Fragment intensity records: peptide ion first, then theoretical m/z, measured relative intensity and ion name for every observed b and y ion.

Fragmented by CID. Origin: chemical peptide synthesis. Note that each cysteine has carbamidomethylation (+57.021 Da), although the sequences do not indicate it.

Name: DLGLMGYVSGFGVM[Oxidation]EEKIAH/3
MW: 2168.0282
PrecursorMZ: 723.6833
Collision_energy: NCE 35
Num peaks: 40
227.114 1 y2
229.118 4 b2
286.140 8 b3
299.171 1 y5++
340.198 2 y3
399.224 10 b4
437.210 3 y7++
468.293 2 y4
486.745 1 y8++
515.255 4 y9++
530.264 10 b5
587.286 7 b6
588.790 9 y10++
597.336 5 y5
617.300 11 y11++
660.816 10 y12++
710.350 14 y13++
726.378 1 y6
750.349 4 b7
791.882 13 y14++
820.393 79 y15++
849.417 8 b8
873.413 4 y7
885.913 100 y16++
915.426 2 b17++
936.450 5 b9
942.455 11 y17++
970.966 79 y18++
971.968 19 b18++
993.471 3 b10
1007.487 5 b19++
1027.508 1 y19++
1029.503 1 y9
1140.539 1 b11
1176.572 1 y10
1197.561 1 b12
1233.593 1 y11
1296.629 1 b13
1419.694 1 y13
1701.750 1 b16

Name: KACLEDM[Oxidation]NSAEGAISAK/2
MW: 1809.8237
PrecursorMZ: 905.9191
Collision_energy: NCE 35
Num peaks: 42
305.182 27 y3
360.170 11 b3
417.222 1 y9++
418.266 21 y4
473.254 10 b4
474.243 7 y10++
489.303 8 y5
533.221 2 b9++
546.325 37 y6
568.739 1 b10++
602.297 18 b5
605.274 1 y12++
633.260 2 b11++
661.771 7 b12++
669.796 3 y13++
675.367 19 y7
697.290 12 b13++
717.324 100 b6
726.338 4 y14++
746.404 19 y8
753.832 3 b14++
797.348 12 b15++
806.353 21 y15++
832.866 6 b16++
833.436 22 y9
841.872 32 y16++
947.479 20 y10
978.402 6 b8
1065.434 8 b9
1094.515 79 y11
1136.471 11 b10
1209.542 35 y12
1265.514 33 b11
1322.535 4 b12
1338.584 24 y13
1393.572 26 b13
1451.668 11 y14
1506.656 34 b14
1593.688 10 b15
1611.699 2 y15
1664.725 7 b16
1682.736 7 y16

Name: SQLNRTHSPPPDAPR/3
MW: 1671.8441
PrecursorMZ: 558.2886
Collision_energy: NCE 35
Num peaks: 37
172.108 1 y3++
175.119 4 y1
216.098 9 b2
229.622 1 y4++
272.172 3 y2
278.148 9 y5++
300.167 1 b5++
326.674 32 y6++
329.182 2 b3
343.209 100 y3
375.201 99 y7++
418.717 5 y8++
419.220 28 b7++
443.225 1 b4
458.236 6 y4
462.736 98 b8++
487.246 6 y9++
511.262 12 b9++
537.770 22 y10++
555.289 1 y5
559.789 1 b10++
599.326 4 b5
615.821 2 y11++
652.341 47 y6
665.829 37 b12++
672.842 8 y12++
700.374 6 b6
701.347 7 b13++
749.394 71 y7
793.413 2 y14++
836.426 16 y8
837.433 26 b7
924.465 59 b8
973.485 1 y9
1021.517 1 b9
1074.533 1 y10
1118.570 1 b10

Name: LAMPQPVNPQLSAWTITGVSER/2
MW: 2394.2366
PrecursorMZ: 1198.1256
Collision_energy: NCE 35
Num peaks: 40
391.194 3 y3
413.222 1 b4
490.262 1 y4
541.280 3 b5
547.283 3 y5
638.333 1 b6
648.331 10 y6
724.381 1 y13++
737.401 4 b7
761.415 5 y7
772.907 1 y14++
829.928 1 y15++
851.444 8 b8
862.463 13 y8
879.463 1 y16++
927.989 14 y17++
948.497 1 b9
992.018 1 y18++
1040.545 100 y19++
1048.542 9 y9
1076.556 2 b10
1106.065 30 y20++
1119.579 8 y10
1141.583 1 y21++
1189.640 1 b11
1206.611 18 y11
1276.672 2 b12
1319.695 6 y12
1347.709 3 b13
1447.754 2 y13
1533.788 7 b14
1544.807 56 y14
1634.836 2 b15
1658.850 25 y15
1747.920 6 b16
1757.918 1 y16
1848.968 3 b17
1854.971 35 y17
1905.989 1 b18
1983.029 1 y18

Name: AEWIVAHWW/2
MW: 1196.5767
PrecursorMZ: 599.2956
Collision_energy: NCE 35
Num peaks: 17
201.087 11 b2
205.097 37 y1
300.140 13 y4++
387.166 44 b3
391.176 61 y2
404.211 1 b7++
406.216 1 y6++
497.251 19 b8++
499.256 75 y7++
500.250 50 b4
528.235 44 y3
670.356 28 b6
698.341 100 y5
807.415 40 b7
811.425 34 y6
993.494 80 b8
997.504 40 y7

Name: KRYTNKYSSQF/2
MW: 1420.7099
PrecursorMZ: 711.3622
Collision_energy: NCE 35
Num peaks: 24
285.203 6 b2
294.145 4 y2
380.187 1 y6++
381.177 7 y3
396.230 4 b6++
448.267 7 b3
477.761 3 b7++
521.277 13 b8++
549.314 5 b4
564.793 11 b9++
569.264 1 y9++
628.823 100 b10++
631.272 12 y5
647.315 13 y10++
663.357 29 b5
759.367 6 y6
791.452 40 b6
873.410 5 y7
954.516 34 b7
974.458 1 y8
1041.548 6 b8
1128.580 12 b9
1137.521 7 y9
1293.622 1 y10

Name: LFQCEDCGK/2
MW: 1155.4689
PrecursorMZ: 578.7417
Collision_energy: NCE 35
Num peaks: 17
204.134 6 y2
261.160 30 b2
364.165 22 y3
384.636 1 y6++
389.218 19 b3
448.665 100 y7++
479.192 23 y4
522.200 42 y8++
549.249 9 b4
608.234 24 y5
678.292 7 b5
768.265 97 y6
793.319 16 b6
896.324 99 y7
953.349 8 b7
1010.371 3 b8
1043.392 6 y8

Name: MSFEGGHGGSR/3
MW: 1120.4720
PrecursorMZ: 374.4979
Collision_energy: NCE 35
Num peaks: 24
131.579 1 y2++
160.090 1 y3++
175.119 10 y1
219.080 14 b2
257.130 2 y5++
262.151 1 y2
285.641 1 y6++
314.152 10 y7++
319.172 1 y3
366.148 3 b3
373.650 1 b7++
376.194 1 y4
378.673 2 y8++
402.161 1 b8++
430.671 1 b9++
452.207 94 y9++
474.187 2 b10++
495.723 100 y10++
513.253 1 y5
552.212 1 b5
570.274 1 y6
609.234 1 b6
627.296 1 y7
756.338 1 y8